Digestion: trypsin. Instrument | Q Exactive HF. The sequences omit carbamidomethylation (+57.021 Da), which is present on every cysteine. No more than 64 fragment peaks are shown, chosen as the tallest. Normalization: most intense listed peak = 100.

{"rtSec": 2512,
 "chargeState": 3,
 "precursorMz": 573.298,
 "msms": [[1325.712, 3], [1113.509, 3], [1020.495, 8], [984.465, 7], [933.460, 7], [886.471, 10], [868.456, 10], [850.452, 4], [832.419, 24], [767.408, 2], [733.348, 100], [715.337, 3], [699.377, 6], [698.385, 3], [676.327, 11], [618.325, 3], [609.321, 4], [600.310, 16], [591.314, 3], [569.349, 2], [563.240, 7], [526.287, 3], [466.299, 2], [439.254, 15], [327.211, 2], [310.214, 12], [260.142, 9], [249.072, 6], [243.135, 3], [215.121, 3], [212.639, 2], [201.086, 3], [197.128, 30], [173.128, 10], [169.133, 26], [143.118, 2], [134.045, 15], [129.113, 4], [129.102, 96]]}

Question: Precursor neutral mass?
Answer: 1716.872 Da, where the mass equals 3 times (m/z − 1.00728).

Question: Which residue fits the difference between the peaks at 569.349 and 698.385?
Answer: Subtraction gives 129.036, which matches the residue mass of glutamate (E) (129.043).

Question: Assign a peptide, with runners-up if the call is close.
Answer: MKPVIESTVGIRGTDD (firm)

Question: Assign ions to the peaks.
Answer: y7 (733.348) | int PV (197.128) | int PV-28 (169.133) | y8 (832.419) | int PVIE (439.254) | y1 (134.045) | int PVI (310.214) | y6 (676.327) | b8-18 (868.456) | b8 (886.471) | b2 (260.142) | y10 (1020.495) | y9 (933.460) | y5 (563.240) | y2 (249.072) | immonium R (129.113) | int IE (243.135) | int PVIES (526.287) | y7-18 (715.337) | b6 (698.385) | b5 (569.349) | b7-18 (767.408)